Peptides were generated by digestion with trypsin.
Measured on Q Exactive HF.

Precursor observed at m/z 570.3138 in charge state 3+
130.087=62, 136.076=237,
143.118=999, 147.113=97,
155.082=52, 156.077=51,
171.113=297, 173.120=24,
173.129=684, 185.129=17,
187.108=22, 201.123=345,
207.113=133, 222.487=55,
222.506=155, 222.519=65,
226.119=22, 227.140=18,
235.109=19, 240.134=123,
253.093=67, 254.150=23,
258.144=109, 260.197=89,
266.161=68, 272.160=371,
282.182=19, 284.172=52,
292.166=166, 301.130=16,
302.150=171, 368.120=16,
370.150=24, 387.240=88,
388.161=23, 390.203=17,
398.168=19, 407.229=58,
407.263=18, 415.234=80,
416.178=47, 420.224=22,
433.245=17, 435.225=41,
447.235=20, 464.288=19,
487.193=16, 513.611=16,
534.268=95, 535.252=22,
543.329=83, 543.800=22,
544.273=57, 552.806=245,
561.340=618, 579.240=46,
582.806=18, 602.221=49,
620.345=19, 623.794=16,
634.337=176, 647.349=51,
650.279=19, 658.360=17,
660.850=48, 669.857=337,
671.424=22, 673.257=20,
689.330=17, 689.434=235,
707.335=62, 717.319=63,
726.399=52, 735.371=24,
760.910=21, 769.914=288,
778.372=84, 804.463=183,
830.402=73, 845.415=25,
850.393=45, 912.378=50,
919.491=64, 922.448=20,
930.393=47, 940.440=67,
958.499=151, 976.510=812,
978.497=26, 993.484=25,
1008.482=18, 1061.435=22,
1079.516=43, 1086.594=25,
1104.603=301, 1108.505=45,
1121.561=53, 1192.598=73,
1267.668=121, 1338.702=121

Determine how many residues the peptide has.
Length: 16 residues.

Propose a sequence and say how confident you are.
AVSIAYKGDDKPGFLK
Chance of being right: 99%

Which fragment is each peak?
y1-NH3 130.087; imm Y 136.076; a2 143.118; y1 147.113; int. PG 155.082; b2 171.113; int. IA 185.129; int. VS 187.108; int. AY-CO 207.113; int. AY 235.109; b3-H2O 240.134; int. SIA-H2O 254.150; b3 258.144; y2 260.197; int. SIA 272.160; int. YK 292.166; int. PGF 302.150; y3 407.263; int. PGFL 415.234; int. KGDD 416.178; int. AYKG 420.224; int. SIAY 435.225; y4 464.288; y14+++ 513.611; y10-H2O++ 543.800; y10++ 552.806; y5 561.340; y11++ 634.337; y12-H2O++ 660.850; y12++ 669.857; y6 689.434; y13++ 726.399; y14-H2O++ 760.910; y14++ 769.914; y7 804.463; y8 919.491; y9-H2O 958.499; y9 976.510; y10-H2O 1086.594; y10 1104.603; y11 1267.668; y12 1338.702
Probable co-eluting peptide: ISFDHDAGSMISYHK, 3+, precursor 569.93. Ions: b2 201.123; y2 284.172; y3 447.235; y4 534.268; y5 647.349; y8 922.448; b9 930.393; y9 993.484; b10 1061.435; y10 1108.505